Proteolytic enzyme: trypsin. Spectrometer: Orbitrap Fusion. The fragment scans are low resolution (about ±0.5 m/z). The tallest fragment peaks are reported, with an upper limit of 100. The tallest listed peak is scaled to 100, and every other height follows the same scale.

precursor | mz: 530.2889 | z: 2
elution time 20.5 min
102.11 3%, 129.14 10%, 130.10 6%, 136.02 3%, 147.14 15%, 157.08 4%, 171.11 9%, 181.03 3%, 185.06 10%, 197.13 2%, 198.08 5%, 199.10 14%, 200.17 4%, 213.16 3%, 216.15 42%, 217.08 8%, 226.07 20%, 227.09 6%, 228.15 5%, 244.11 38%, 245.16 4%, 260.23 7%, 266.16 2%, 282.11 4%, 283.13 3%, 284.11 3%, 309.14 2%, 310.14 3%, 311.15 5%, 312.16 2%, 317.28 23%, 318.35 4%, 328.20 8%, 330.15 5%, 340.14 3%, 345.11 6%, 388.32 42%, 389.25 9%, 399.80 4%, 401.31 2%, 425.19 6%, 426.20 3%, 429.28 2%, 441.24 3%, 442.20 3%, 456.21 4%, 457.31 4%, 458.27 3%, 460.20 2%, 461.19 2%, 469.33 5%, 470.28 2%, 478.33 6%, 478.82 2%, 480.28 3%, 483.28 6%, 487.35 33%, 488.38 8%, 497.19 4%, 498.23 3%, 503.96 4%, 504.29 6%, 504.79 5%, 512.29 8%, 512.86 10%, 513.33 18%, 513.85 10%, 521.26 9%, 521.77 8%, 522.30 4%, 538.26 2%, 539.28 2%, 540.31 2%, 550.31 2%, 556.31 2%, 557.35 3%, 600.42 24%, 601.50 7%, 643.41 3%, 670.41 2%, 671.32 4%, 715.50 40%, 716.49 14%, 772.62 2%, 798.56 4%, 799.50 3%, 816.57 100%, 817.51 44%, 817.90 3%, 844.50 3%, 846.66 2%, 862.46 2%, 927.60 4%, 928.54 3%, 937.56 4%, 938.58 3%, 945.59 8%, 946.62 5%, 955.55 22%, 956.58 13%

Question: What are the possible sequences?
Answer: NETDLVAGLK
Conf.: 0.99

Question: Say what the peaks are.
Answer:
129.14 y1-H2O
147.14 y1
216.15 a2
226.07 b2-H2O
244.11 b2
260.23 y2
317.28 y3
328.20 b3-NH3
345.11 b3
388.32 y4
389.25 y4 isotope
460.20 b4
487.35 y5
488.38 y5 isotope
521.26 p-H2O 2+
556.31 b5-NH3
600.42 y6
601.50 y6 isotope
715.50 y7
716.49 y7 isotope
798.56 y8-H2O
816.57 y8
817.51 y8 isotope
927.60 y9-H2O
945.59 y9
946.62 y9 isotope

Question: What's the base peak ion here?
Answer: The ion at m/z 816.57 is y8, corresponding to the last 8 residues (TDLVAGLK), charge 1+.

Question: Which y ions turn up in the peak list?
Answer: y1, y2, y3, y4, y5, y6, y7, y8 and y9.

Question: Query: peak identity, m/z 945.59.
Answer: Ion y9 is the peak at m/z 945.59: the last 9 residues (ETDLVAGLK), charge 1+.

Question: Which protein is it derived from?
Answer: succinate dehydrogenase (Nmar_0258, A9A326), residues 462 to 471.